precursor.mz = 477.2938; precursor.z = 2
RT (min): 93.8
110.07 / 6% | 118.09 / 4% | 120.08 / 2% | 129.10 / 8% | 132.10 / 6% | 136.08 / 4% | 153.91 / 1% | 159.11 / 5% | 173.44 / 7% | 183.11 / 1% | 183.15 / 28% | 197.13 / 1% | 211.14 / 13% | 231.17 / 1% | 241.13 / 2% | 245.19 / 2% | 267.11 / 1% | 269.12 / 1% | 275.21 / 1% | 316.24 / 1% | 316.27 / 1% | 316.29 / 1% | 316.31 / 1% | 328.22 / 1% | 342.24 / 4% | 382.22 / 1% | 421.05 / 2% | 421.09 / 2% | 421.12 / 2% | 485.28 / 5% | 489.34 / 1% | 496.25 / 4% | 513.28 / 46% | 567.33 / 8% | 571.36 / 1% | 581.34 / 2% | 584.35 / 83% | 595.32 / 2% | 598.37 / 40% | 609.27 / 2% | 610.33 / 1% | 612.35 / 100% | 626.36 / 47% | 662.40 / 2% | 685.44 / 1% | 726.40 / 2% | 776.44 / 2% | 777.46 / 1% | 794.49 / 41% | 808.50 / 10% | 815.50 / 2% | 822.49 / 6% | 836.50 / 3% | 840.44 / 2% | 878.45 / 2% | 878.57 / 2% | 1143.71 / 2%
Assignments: y1 +I = 132.10 | y2 +L = 245.19 | y3 +P = 342.24 | b6 = 612.35 | b8 +PL = 822.49 | b2-17 = 211.14 | b6-17 = 595.32 | a6 = 584.35 | a8 = 794.49
Potential peptides:
- KVQANAPLI (high)
Mods: none; Mass error: +2.6 ppm; Intensity explained: 48%; Backbone bonds with an ion: 3 of 8; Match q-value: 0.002; Protein match: Protein Largen (PRR16, Q569H4); Precursor neutral mass: 952.573 Da

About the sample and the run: The sample comes from Homo sapiens. The workflow contained no protease digestion step. Instrument: Orbitrap Fusion.